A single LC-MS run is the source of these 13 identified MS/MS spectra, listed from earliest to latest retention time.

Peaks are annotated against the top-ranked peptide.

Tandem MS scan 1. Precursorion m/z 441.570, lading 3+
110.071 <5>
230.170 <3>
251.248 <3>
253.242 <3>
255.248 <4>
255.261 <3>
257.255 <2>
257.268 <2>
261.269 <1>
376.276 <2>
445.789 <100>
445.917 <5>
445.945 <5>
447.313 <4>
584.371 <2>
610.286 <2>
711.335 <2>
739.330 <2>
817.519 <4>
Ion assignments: 110.071 Imm-H, 230.170 whole tag, 376.276 y1, 447.313 y2, 584.371 y3, 610.286 b3, 711.335 a4, 739.330 b4
Call: [TMT6plex]-YC[Carbamidomethyl]GEHAK[TMT6plex]
Posterior probability: 0.90
Modifications: a TMT 6/10/11-plex tag on the N-terminus, carbamidomethylation on C2 and a TMT 6/10/11-plex tag on K7 | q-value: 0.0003 | Taxon: Cyprinodon variegatus

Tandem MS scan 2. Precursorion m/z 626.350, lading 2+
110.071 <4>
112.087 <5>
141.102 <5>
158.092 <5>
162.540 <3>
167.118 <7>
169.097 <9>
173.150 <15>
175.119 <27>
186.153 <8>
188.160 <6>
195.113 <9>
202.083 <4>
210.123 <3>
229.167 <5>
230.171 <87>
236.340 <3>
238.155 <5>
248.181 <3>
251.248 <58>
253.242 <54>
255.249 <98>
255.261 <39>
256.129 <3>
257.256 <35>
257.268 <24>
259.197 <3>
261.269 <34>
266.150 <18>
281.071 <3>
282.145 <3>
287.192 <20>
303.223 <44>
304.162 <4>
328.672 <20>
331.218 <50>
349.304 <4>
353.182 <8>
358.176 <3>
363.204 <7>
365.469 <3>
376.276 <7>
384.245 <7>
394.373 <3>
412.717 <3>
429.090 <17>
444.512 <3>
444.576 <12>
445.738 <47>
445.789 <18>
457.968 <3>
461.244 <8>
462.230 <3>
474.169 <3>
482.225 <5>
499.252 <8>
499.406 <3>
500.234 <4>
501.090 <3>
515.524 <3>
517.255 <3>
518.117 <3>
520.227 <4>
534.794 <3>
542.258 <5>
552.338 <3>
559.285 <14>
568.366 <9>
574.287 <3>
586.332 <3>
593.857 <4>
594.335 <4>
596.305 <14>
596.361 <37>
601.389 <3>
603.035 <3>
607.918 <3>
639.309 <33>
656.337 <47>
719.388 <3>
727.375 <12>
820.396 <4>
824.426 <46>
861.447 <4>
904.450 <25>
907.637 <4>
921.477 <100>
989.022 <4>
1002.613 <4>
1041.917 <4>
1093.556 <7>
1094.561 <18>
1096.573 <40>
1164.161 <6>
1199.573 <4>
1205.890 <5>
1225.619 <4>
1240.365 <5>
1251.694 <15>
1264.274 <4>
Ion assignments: 112.087 Imm-R-NH3, 158.092 y1-NH3, 175.119 y1, 230.171 whole tag, 256.129 int PSA, 266.150 int PPA, 282.145 int PPS, 303.223 a1, 304.162 y2, 328.672 y6++, 331.218 b1, 353.182 int APPS, 358.176 y3-NH3, 363.204 int PPAP, 412.717 y8++, 461.244 y9++, 462.230 y4, 482.225 int PPSAE, 542.258 y5-NH3, 559.285 y5, 568.366 a4, 596.361 b4, 639.309 y6-NH3, 656.337 y6, 727.375 y7, 824.426 y8, 904.450 y9-NH3, 921.477 y9, 1251.694 precursor
Call: [TMT6plex]-TPPAPPSAER
Posterior probability: 0.99
Modifications: a TMT 6/10/11-plex tag on the N-terminus | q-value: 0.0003 | Taxon: Cyprinodon variegatus

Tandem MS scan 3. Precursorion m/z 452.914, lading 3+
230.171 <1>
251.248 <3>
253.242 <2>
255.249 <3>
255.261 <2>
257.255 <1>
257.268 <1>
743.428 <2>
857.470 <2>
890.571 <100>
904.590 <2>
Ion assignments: 230.171 whole tag, 743.428 b4, 857.470 b5
Call: [TMT6plex]-RLEDNPMPR
Posterior probability: 0.90
Modifications: a TMT 6/10/11-plex tag on the N-terminus | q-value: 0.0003

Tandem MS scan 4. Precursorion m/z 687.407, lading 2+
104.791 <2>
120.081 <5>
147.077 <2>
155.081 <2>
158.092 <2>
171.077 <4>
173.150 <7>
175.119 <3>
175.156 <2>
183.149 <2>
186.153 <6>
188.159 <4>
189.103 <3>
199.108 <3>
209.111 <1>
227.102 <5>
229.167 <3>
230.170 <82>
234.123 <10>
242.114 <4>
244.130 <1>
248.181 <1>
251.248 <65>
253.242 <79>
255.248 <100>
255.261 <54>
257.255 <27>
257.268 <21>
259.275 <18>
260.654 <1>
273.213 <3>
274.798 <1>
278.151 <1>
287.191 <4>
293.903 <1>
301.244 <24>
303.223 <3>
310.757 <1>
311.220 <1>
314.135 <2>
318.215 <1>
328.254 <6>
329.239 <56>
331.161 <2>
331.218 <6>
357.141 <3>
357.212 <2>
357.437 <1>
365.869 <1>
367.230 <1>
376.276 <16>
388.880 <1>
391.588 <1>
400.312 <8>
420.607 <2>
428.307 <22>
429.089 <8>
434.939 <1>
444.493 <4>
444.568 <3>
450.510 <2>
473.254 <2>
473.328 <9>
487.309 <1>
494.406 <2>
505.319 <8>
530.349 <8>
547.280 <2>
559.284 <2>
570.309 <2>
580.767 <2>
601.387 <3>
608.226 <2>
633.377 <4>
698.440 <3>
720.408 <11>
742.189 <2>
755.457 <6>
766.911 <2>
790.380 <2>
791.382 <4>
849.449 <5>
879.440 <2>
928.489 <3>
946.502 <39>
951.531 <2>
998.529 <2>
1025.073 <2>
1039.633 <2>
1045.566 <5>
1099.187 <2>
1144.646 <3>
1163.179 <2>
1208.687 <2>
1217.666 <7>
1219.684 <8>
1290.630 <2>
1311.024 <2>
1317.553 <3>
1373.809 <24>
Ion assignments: 230.170 whole tag, 301.244 a1, 314.135 int PES, 329.239 b1, 376.276 y1, 400.312 a2, 428.307 b2, 487.309 y2-H2O, 505.319 y2, 633.377 y3, 720.408 y4, 849.449 y5, 928.489 y6-H2O, 946.502 y6, 998.529 b7, 1045.566 y7, 1373.809 precursor
Call: [TMT6plex]-VVPESQEK[TMT6plex]
Posterior probability: 0.99
Modifications: a TMT 6/10/11-plex tag on the N-terminus and a TMT 6/10/11-plex tag on K8 | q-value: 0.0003

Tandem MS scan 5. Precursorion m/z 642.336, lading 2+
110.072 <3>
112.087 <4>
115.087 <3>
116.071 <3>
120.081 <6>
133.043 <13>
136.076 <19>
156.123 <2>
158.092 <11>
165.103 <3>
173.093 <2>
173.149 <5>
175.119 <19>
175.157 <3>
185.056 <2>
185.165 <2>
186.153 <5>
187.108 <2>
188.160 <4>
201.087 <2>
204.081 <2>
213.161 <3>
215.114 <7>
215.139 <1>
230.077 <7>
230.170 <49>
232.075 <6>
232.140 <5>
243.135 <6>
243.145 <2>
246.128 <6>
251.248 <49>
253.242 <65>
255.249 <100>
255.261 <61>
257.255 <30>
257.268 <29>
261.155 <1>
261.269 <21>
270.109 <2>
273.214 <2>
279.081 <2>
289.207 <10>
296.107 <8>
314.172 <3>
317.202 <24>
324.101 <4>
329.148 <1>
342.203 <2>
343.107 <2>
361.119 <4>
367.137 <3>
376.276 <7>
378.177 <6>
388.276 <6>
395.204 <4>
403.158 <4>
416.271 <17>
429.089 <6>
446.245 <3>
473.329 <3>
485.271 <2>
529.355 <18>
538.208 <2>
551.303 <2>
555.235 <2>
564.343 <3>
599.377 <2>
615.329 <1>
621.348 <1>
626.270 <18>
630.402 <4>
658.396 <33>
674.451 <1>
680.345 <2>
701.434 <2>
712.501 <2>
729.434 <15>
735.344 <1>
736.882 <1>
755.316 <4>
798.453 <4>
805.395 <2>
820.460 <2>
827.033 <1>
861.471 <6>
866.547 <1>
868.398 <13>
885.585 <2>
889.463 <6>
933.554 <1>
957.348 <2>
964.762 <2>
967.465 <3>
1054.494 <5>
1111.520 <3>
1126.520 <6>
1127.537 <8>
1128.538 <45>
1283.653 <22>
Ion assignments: 112.087 Imm-R-NH3, 133.043 Imm-C(cam), 136.076 Imm-Y, 158.092 y1-NH3, 175.119 y1, 215.114 y2-NH3, 230.170 whole tag, 232.140 y2, 289.207 a1, 314.172 int LEA, 317.202 b1, 342.203 int VLE, 343.107 int EAC[Carbamidomethyl]-H2O, 361.119 int EAC[Carbamidomethyl], 378.177 y3-NH3, 388.276 a2, 395.204 y3, 416.271 b2, 529.355 b3, 538.208 y4-NH3, 555.235 y4, 626.270 y5, 630.402 a4, 658.396 b4, 729.434 b5, 755.316 y6, 861.471 a6, 868.398 y7, 889.463 b6, 967.465 y8
Call: [TMT6plex]-SVLEAC[Carbamidomethyl]YGR
Posterior probability: 0.99
Modifications: a TMT 6/10/11-plex tag on the N-terminus and carbamidomethylation on C6 | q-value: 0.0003

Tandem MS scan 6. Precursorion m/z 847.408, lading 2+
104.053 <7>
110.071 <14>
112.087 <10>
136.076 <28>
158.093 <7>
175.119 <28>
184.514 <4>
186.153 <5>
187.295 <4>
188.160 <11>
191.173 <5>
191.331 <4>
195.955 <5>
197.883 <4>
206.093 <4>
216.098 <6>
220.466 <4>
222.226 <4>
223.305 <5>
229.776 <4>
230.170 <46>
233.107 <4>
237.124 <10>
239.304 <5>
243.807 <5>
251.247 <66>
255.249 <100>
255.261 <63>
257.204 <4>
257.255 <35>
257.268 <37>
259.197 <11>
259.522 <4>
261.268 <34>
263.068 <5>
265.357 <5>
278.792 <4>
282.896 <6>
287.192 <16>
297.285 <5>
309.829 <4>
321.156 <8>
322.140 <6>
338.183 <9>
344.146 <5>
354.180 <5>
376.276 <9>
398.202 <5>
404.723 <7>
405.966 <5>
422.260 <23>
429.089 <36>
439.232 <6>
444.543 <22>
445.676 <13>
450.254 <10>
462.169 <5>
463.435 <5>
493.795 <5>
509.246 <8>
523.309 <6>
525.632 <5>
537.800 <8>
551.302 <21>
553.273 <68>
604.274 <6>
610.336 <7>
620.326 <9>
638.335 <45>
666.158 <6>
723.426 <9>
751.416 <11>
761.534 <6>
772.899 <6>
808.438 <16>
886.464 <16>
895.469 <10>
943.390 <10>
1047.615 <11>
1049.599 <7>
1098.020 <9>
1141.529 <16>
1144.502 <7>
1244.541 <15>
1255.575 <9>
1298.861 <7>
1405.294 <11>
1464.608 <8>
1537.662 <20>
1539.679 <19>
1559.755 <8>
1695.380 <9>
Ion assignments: 104.053 Imm-M, 112.087 Imm-R-NH3, 136.076 Imm-Y, 158.093 y1-NH3, 175.119 y1, 230.170 whole tag, 259.197 a1, 287.192 b1, 321.156 y2-NH3, 338.183 y2, 422.260 a2, 439.232 y3, 450.254 b2, 523.309 a3, 551.302 b3, 553.273 y4, 610.336 a4, 620.326 b4-H2O, 638.335 b4, 723.426 a5, 751.416 b5, 808.438 b6, 895.469 b7, 943.390 y8, 1141.529 b9, 1244.541 y11, 1255.575 b10
Call: [TMT6plex]-GYTSLGSMDNTYR
Posterior probability: 0.99
Modifications: a TMT 6/10/11-plex tag on the N-terminus | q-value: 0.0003 | Taxon: Cyprinodon variegatus

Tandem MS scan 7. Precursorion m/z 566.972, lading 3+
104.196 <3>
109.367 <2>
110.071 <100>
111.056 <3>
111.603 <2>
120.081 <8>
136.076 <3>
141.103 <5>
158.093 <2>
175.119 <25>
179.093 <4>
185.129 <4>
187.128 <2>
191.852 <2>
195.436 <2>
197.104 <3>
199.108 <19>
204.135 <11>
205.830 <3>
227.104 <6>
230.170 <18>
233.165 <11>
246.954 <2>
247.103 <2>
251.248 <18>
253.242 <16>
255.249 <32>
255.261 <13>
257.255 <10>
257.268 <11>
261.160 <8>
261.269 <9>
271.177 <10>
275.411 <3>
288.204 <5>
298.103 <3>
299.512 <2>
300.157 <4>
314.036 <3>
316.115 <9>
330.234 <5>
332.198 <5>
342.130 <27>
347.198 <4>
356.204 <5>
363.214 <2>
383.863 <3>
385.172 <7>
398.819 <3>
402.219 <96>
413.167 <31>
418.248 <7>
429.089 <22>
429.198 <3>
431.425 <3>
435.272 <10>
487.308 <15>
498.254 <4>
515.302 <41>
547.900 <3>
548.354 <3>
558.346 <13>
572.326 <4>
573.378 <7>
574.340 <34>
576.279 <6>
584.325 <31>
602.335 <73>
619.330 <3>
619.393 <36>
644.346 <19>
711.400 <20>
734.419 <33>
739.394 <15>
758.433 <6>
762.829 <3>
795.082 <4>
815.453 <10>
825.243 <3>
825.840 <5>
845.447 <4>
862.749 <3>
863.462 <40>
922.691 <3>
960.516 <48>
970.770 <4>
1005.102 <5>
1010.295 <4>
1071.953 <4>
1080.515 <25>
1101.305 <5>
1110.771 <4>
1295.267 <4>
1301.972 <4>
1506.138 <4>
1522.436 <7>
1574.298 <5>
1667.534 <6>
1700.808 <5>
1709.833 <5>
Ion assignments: 110.071 Imm-H, 120.081 Imm-F, 158.093 y1-NH3, 175.119 y1, 185.129 int AI, 199.108 int PE-CO, 227.104 int PE, 230.170 whole tag, 233.165 int IF-CO, 261.160 int IF, 271.177 y2-NH3, 288.204 y2, 298.103 int EDA-H2O, 300.157 int DAI, 316.115 int EDA, 332.198 int AIF, 342.130 int PED, 402.219 b2, 413.167 int PEDA, 418.248 y3-NH3, 429.198 int EDAI, 435.272 y3, 487.308 a3, 515.302 b3, 548.354 y4, 574.340 a4, 576.279 b9++, 584.325 b4-H2O, 602.335 b4, 619.393 y5, 711.400 a5, 734.419 y6, 739.394 b5, 845.447 y7-H2O, 863.462 y7, 960.516 y8, 1080.515 b8
Call: [TMT6plex]-GDISHPEDAIFIR
Posterior probability: 0.99
Modifications: a TMT 6/10/11-plex tag on the N-terminus | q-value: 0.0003 | Taxon: Cyprinodon variegatus

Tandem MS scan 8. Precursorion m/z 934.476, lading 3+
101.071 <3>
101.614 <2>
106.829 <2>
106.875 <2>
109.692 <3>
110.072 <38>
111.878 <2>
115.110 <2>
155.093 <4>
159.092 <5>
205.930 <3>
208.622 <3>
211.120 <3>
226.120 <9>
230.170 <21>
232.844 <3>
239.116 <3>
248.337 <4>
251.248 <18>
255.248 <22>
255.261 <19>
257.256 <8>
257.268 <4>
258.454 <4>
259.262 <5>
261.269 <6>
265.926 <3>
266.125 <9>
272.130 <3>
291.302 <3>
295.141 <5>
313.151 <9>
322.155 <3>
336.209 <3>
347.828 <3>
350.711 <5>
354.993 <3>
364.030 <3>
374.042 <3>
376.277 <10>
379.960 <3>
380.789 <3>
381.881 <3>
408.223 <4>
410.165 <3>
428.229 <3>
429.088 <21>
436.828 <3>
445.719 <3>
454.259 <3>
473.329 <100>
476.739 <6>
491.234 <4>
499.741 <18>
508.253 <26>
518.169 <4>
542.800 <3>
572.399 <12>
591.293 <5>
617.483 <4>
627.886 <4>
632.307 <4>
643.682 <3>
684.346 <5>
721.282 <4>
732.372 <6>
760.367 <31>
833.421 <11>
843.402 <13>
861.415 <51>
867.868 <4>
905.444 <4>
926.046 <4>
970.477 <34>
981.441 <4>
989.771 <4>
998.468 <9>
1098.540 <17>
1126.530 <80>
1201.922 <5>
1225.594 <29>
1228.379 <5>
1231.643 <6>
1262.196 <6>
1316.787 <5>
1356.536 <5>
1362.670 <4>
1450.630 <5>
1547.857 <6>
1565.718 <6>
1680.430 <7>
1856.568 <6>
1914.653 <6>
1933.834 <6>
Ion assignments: 101.071 Imm-Q, 110.072 Imm-H, 159.092 Imm-W, 211.120 int TH-CO, 226.120 int PQ, 230.170 whole tag, 239.116 int TH, 266.125 int HQ, 295.141 int PQS-H2O, 313.151 int PQS, 376.277 y1, 473.329 y2, 491.234 b7-NH3++, 499.741 b7++, 572.399 y3, 632.307 b4, 732.372 a5, 760.367 b5, 833.421 a6, 843.402 b6-H2O, 861.415 b6, 970.477 a7, 981.441 b7-NH3, 998.468 b7, 1098.540 a8, 1126.530 b8, 1225.594 b9
Call: [TMT6plex]-DETGQTHQVWYDDPQSLVPK[TMT6plex]
Posterior probability: 0.90
Modifications: a TMT 6/10/11-plex tag on the N-terminus and a TMT 6/10/11-plex tag on K20 | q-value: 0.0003 | Taxon: Cyprinodon variegatus

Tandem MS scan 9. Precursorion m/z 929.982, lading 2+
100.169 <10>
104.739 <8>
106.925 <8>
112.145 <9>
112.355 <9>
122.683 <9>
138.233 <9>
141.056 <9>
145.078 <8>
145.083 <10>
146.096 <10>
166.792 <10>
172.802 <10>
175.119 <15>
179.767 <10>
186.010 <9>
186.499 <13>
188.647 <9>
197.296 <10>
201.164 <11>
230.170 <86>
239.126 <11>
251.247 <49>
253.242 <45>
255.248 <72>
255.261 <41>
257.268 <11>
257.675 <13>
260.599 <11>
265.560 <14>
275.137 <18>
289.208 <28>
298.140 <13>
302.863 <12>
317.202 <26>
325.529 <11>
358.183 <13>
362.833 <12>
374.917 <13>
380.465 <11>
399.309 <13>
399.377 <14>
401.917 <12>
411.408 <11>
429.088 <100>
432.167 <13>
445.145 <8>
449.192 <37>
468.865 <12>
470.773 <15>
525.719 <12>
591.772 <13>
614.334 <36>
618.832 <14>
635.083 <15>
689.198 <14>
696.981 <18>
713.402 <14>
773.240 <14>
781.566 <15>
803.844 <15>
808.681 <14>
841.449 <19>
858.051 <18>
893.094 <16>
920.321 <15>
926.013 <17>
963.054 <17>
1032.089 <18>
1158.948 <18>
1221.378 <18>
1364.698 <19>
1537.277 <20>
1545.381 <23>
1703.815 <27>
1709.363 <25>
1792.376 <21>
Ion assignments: 175.119 y1, 230.170 whole tag, 289.208 a1, 317.202 b1, 432.167 y3-NH3, 449.192 y3, 614.334 b4, 713.402 b5
Call: [TMT6plex]-SPAEVQELVLDNC[Carbamidomethyl]R
Posterior probability: 0.90
Modifications: a TMT 6/10/11-plex tag on the N-terminus and carbamidomethylation on C13 | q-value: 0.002 | Taxon: Cyprinodon variegatus

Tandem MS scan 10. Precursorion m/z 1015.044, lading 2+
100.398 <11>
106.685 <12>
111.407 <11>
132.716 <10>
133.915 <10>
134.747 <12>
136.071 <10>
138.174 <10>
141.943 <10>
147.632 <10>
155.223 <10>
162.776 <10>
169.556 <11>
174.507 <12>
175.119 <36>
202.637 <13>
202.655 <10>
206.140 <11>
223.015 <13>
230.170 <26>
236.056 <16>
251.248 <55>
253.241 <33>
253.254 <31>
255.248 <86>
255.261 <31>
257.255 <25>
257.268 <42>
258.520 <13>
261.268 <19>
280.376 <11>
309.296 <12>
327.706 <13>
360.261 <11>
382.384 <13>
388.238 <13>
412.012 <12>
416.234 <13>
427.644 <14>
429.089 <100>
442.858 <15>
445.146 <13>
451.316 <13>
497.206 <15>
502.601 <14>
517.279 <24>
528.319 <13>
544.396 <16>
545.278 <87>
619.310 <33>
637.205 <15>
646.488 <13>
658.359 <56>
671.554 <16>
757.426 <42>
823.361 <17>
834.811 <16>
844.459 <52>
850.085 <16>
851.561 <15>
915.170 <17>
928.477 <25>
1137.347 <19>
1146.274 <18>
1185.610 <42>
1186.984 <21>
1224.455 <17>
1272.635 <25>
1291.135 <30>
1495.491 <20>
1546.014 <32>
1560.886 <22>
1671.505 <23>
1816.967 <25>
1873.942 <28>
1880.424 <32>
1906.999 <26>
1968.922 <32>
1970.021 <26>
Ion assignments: 175.119 y1, 230.170 whole tag, 388.238 a2, 416.234 b2, 517.279 a3, 545.278 b3, 619.310 y6, 658.359 b4, 757.426 b5, 844.459 b6, 1185.610 y11, 1272.635 y12
Call: [TMT6plex]-GEELVSPLNLEQASSAR
Posterior probability: 0.90
Modifications: a TMT 6/10/11-plex tag on the N-terminus | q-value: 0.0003 | Taxon: Cyprinodon variegatus

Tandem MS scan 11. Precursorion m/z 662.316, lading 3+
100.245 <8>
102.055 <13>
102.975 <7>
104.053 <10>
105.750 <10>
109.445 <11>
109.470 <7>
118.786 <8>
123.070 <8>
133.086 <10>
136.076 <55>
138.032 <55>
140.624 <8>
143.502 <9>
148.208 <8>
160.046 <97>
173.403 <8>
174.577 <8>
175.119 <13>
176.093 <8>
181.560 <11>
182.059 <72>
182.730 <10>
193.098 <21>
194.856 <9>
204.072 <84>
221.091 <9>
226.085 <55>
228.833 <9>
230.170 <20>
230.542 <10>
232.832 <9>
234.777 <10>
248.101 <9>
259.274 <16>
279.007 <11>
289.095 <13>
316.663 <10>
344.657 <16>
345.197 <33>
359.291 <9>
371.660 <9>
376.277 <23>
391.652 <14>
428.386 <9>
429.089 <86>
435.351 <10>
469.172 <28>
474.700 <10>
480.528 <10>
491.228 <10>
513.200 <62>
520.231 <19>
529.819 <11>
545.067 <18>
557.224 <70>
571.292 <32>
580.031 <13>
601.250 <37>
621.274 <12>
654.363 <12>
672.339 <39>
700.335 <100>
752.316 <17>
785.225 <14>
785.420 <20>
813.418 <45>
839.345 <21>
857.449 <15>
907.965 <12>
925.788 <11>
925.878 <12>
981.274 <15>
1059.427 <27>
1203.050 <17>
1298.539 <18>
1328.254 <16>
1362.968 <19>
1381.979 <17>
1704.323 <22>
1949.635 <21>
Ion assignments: 102.055 Imm-E, 104.053 Imm-M, 136.076 Imm-Y, 175.119 y1, 230.170 whole tag, 345.197 b1, 520.231 y4, 571.292 b3, 621.274 y5, 672.339 a4, 700.335 b4, 752.316 y6, 785.420 a5, 813.418 b5, 839.345 y7, 1059.427 y9
Call: [TMT6plex]-DPEELLGYSMTGC[Carbamidomethyl]QR
Posterior probability: 0.99
Modifications: a TMT 6/10/11-plex tag on the N-terminus and carbamidomethylation on C13 | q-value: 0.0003

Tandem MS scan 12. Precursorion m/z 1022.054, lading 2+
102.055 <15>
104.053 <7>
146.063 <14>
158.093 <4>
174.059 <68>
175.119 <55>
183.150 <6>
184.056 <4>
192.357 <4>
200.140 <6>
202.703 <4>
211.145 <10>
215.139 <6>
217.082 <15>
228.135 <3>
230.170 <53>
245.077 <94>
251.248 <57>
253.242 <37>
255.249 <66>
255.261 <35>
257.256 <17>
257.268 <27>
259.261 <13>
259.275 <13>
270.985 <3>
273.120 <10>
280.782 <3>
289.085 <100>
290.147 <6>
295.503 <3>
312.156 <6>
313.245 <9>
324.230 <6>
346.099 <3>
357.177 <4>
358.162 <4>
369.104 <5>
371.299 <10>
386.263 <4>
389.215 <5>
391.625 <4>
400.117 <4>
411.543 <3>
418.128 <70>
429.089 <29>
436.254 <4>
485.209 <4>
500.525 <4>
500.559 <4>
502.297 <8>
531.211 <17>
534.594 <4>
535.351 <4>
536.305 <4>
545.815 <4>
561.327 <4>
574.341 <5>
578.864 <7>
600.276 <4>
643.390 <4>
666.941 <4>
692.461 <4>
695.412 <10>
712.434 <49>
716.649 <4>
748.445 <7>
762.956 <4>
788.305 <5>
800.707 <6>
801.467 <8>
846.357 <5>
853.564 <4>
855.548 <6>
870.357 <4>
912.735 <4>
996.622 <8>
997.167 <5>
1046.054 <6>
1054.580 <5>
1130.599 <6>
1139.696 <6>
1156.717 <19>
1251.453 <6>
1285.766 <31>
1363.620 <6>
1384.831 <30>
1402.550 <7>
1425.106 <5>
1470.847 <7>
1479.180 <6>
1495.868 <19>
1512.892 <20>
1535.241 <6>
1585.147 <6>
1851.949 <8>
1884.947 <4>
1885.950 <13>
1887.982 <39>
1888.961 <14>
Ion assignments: 102.055 Imm-E, 104.053 Imm-M, 146.063 a1, 158.093 y1-NH3, 174.059 b1, 175.119 y1, 183.150 int PL-CO, 200.140 int QV-CO, 211.145 int PL, 217.082 int ES, 228.135 int QV, 230.170 whole tag, 245.077 int DE, 273.120 y2-NH3, 289.085 b2, 290.147 y2, 324.230 int PLL, 357.177 int QVE, 358.162 int DEI, 389.215 y3, 400.117 b3-H2O, 418.128 b3, 502.297 y4, 531.211 b4, 535.351 y7++, 574.341 int ESK[TMT6plex], 578.864 y8++, 643.390 y9++, 695.412 y6-NH3, 712.434 y6, 748.445 y11-NH3++, 870.357 b7-NH3, 1139.696 y8-NH3, 1156.717 y8, 1285.766 y9, 1384.831 y10, 1495.868 y11-NH3, 1512.892 y11, 1851.949 b14-NH3
Call: [Acetyl]-MDEIQVESK[TMT6plex]PLLVDR
Posterior probability: 0.99
Modifications: acetylation on the N-terminus and a TMT 6/10/11-plex tag on K9 | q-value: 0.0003

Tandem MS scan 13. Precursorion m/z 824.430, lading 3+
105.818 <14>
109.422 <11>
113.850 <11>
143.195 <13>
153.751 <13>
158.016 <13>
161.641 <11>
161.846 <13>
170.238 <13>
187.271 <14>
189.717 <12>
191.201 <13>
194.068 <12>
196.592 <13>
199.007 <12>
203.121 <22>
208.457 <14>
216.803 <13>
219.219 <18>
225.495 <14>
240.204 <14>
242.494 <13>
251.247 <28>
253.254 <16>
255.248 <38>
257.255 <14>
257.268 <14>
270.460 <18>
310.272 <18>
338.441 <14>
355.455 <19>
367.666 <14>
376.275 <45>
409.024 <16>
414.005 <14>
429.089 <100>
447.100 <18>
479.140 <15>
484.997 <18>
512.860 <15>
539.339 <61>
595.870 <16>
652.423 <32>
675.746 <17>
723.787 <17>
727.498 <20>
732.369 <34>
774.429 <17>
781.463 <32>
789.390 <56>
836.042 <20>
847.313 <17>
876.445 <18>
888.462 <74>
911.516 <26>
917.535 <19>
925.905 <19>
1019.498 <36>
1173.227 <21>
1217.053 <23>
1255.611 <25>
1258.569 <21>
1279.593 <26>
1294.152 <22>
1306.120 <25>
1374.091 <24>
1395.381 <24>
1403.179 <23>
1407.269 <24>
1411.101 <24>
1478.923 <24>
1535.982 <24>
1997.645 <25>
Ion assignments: 376.275 y1, 539.339 y2, 652.423 y3, 732.369 b5, 781.463 y4, 789.390 b6, 888.462 b7, 1019.498 b8
Call: [TMT6plex]-ETSGQGVMVNDLTEELYK[TMT6plex]
Posterior probability: 0.90
Modifications: a TMT 6/10/11-plex tag on the N-terminus and a TMT 6/10/11-plex tag on K18 | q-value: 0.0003

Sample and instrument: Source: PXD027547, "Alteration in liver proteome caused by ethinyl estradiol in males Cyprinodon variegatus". Species: Cyprinodon variegatus. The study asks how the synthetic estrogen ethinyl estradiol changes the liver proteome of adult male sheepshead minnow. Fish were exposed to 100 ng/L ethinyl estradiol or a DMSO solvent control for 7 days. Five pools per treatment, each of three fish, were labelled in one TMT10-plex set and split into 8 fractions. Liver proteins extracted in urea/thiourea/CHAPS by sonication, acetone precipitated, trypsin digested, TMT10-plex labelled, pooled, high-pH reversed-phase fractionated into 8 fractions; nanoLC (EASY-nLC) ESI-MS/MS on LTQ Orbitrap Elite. Experimental condition: run type: fraction series; material: liver; sex: male; TMT mix: 5 ethinyl estradiol 100 ng/L pools and 5 solvent control (DMSO) pools; time: 7 days exposure. Protein digestion was performed with trypsin. Instrument of acquisition: LTQ Orbitrap Elite.